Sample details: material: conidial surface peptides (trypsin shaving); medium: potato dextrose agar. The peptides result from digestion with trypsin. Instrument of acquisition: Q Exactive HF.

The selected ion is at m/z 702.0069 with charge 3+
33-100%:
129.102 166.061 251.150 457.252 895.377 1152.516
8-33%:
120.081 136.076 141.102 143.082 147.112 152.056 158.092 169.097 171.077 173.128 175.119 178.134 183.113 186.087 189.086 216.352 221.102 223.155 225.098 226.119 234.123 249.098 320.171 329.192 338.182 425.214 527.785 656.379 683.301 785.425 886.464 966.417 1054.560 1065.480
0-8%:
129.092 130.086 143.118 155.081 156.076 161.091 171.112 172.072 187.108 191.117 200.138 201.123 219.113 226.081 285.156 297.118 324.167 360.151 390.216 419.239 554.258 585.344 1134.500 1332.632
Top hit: STGNQNAVYDPATEAKPQGR [almost certain]
Modifications: none
Theoretical neutral mass: 2102.9981 Da
Precursor error: +0.4 ppm
Intensity explained: 23%
Backbone bonds with an ion: 9 of 19
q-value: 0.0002
Precursor neutral mass: 2102.999 Da
Labelled peaks:
175.119 y1
457.252 y4
585.344 y5
656.379 y6
785.425 y7
886.464 y8
1054.560 y10
527.785 y10++
189.086 b2
360.151 b4
158.092 y1-NH3
171.077 b2-H2O
161.091 a2
285.156 int. NAV
136.076 imm. Y